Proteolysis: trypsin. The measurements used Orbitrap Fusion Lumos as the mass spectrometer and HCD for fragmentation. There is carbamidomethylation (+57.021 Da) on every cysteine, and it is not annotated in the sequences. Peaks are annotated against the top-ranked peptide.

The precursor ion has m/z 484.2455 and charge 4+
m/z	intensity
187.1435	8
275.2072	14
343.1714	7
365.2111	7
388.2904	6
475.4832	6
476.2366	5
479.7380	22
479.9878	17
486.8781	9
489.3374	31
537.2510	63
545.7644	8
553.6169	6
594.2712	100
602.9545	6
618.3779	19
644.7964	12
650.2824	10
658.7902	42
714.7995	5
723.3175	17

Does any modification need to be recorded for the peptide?
Negative.

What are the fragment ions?
| m/z | ion |
|---|---|
| 594.2712 | b11++ |
| 537.2510 | b10++ |
| 658.7902 | b12++ |
| 489.3374 | y4 |
| 479.7380 | b9++ |
| 618.3779 | y5 |
| 479.9878 | p-NH3++++ |
| 723.3175 | b13++ |
| 275.2072 | y2 |
| 650.2824 | b12-NH3++ |
| 343.1714 | b3 |
| 365.2111 | y6-H2O++ |
| 388.2904 | y3 |
| 714.7995 | b13-NH3++ |

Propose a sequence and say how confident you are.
{"RGETSGRVDDNEETIKK": "almost certain"}

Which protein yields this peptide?
Adenylate kinase isoenzyme 1 (Ak1, Q9R0Y5), residues 132 to 148.

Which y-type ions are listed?
y2, y3, y4 and y5.

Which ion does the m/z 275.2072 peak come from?
m/z 275.2072 is assigned as y2, that is, the last 2 residues (KK), charge 1+.